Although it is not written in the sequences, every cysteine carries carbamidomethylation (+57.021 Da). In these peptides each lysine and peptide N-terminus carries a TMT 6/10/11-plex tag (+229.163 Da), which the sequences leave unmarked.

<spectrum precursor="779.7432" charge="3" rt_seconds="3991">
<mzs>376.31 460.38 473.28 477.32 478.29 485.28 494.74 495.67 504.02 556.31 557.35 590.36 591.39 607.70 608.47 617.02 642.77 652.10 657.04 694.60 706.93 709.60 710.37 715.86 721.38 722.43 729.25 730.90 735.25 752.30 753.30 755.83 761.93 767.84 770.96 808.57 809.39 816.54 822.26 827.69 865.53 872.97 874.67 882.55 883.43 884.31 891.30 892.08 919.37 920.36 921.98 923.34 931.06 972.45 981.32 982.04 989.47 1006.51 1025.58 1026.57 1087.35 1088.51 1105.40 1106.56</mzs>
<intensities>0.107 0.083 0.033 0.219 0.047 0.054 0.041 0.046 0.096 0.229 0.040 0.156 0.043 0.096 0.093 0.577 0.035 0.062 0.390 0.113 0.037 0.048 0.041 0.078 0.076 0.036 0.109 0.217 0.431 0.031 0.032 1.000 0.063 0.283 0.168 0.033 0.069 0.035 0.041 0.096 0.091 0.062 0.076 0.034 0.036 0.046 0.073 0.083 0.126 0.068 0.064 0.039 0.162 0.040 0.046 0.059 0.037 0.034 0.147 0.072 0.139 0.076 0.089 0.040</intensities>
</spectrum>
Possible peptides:
  ALAAPSSPTPES(+79.97)PTMLTK: 0.80
  ALAAPSS(+79.97)PTPESPTMLTK: 0.10
  ALAAPSSPT(+79.97)PESPTMLTK: 0.05
Organism: Homo sapiens
Annotation, assuming the first: 755.83 [y11++] | 657.04 [y9++] | 556.31 [b4] | 477.32 [y2] | 931.06 [b16++] | 590.36 [y3] | 1025.58 [b9] | 376.31 [y1] | 865.53 [b15-H2O++] | 460.38 [y6++ or y2-NH3] | 721.38 [y4] | 1026.57 [b9 M+1] | 485.28 [b3] | 478.29 [y2 M+1] | 591.39 [y3 M+1] | 494.74 [y7-H3PO4++] | 557.35 [b4 M+1] | 706.93 [y11-H3PO4++]

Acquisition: Sample species: Homo sapiens. Sample details: strain: HEK293T; material: cells; extract: phosphopeptide enrichment (Fe-NTA); fraction: 6. Proteolysis was carried out with trypsin. Instrument: Orbitrap Fusion Lumos; fragmentation: CID. Fragment masses are of low resolution, good to about 0.5 m/z.